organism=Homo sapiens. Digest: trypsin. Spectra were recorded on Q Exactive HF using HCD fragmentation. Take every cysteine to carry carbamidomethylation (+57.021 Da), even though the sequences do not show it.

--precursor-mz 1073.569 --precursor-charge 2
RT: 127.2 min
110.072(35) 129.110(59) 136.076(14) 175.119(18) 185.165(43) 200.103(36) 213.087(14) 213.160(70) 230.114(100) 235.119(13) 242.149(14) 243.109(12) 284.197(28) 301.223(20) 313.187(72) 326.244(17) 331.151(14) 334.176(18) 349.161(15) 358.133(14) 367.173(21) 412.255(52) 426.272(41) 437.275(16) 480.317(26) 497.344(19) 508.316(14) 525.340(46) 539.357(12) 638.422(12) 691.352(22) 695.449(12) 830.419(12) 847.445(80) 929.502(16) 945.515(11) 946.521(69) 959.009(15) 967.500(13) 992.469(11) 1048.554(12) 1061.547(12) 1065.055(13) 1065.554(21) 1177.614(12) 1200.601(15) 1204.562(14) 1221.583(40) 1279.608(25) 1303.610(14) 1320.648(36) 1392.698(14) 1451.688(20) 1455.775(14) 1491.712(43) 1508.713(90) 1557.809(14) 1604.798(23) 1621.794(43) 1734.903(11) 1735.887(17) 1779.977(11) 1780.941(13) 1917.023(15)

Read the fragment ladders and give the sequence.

Precursor m/z 1073.569 at 2+ works out to 2145.123 Da neutral mass.

y ions read from the C-terminal end; the starting point is water plus a proton (19.018):
y2 230.114: +211.096 = a gap that may be N + P (this step gives no order)
y3 367.173: +137.059 = H
y 691.352: +324.179 = a gap, left open
y 847.445: +156.093 = R
y 946.521: +99.076 = V
y 1061.547: +115.026 = D
y 1221.583: +160.036 = C(+57.02)
y 1320.648: +99.065 = V
y 1451.688: +131.040 = M
y 1508.713: +57.025 = G
y 1621.794: +113.081 = L/I
Going from the last y ion to the whole peptide (MH+): 524.34 = a gap, left open

The b ladder begins at 1.007 (a proton) and is read from the N-terminus:
b2 213.160: +212.153 = a gap that may be L/I + V (this step gives no order)
b3 284.197: +71.037 = A
b4 412.255: +128.058 = Q
b5 525.340: +113.085 = L/I
b6 638.422: +113.082 = L/I
b7 695.449: +57.027 = G
b 1200.601: +505.152 = a gap, left open
b 1455.775: +255.174 = a gap that may be R + V (this step gives no order)
b 1917.023: +461.248 = a gap, left open
The whole peptide (MH+ - H2O) lies 211.10 above the last b ion, matching a gap that may be N + P (this step gives no order)

Reading, N- to C-terminus: [212.153]AQLLGMVCDVR[324.179]H[211.096] (unresolved stretches are given as masses). L = Leu or Ile.

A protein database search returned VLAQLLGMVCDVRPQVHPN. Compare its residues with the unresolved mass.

VL weighs 212.152, for the gap of 212.153.
PQV weighs 324.180, for the gap of 324.179.
PN weighs 211.096, for the gap of 211.096.
Total: 2145.119 Da calculated, 2145.123 Da from the precursor.

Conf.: firm, 99%
Fragment ions: y2 at 230.114; y3 at 367.173; y6 at 691.352; y7 at 847.445; y8 at 946.521; y9 at 1061.547; y10 at 1221.583; y11 at 1320.648; y12 at 1451.688; y13 at 1508.713; y14 at 1621.794; y17^2 at 967.500; b2 at 213.160; b3 at 284.197; b4 at 412.255; b5 at 525.340; b6 at 638.422; b7 at 695.449; b11 at 1200.601; b13 at 1455.775; b16 at 1779.977; b17 at 1917.023; b17^2 at 959.009; y2-17 at 213.087; y3-18 at 349.161; y7-17 at 830.419; y8-17 at 929.502; y10-17 at 1204.562; y11-17 at 1303.610; b5-17 at 508.316; a2 at 185.165; a5 at 497.344; precursor-17^2 at 1065.055; int(AQ) at 200.103; int(HP) at 235.119; int(QL) at 242.149; int(LAQ) at 313.187; int(LAQL) at 426.272; imm H at 110.072; precursor-17^2 iso1 at 1065.554